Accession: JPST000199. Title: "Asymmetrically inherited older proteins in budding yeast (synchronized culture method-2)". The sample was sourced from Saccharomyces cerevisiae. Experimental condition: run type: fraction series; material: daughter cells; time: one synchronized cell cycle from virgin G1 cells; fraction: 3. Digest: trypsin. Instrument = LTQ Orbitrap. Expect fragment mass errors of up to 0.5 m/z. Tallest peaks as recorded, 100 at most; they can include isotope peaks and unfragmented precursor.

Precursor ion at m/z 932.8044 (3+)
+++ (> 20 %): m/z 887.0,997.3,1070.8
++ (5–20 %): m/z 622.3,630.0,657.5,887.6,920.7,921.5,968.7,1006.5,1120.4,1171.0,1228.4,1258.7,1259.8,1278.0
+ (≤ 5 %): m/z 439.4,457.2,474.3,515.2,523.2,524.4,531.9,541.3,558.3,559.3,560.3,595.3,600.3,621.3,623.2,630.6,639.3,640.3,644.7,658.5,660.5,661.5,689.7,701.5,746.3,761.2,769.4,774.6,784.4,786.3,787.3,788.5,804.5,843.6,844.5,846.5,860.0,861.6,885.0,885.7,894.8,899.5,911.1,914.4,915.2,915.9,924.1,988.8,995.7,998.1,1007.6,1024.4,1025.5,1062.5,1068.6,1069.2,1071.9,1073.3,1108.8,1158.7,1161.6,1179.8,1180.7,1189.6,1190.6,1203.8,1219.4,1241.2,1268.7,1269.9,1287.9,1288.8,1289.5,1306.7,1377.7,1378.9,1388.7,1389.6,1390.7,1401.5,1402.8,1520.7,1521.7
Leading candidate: QNVDTVFGYPGGAILPVYDAIHNSDK(+6)
Confidence: 90%
Modifications: a heavy SILAC label on K26; Elemental formula: C120[13C]6H188N32O40; Intensity explained: 58%; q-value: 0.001; From protein: Acetolactate synthase catalytic subunit, mitochondrial (ILV2, P07342); Protein positions: 105-130; Measured neutral mass: 2795.391 Da
Marked peaks: b5-NH3 (541.3) | b5 (558.3) | b6-H2O (639.3) | b6 (657.5) | b6 iso1 (658.5) | b7-NH3 (787.3) | b7 (804.5) | b8-NH3 (844.5) | y17++ (887.0) | y18++ (968.7) | y19++ (997.3) | b9-H2O (1006.5) | b9 (1024.4) | b9 iso1 (1025.5) | y20++ (1070.8) | y21++ (1120.4) | y22++ (1171.0) | y23++ (1228.4) | y24++ (1278.0) | y12 (1377.7) | y12 iso1 (1378.9)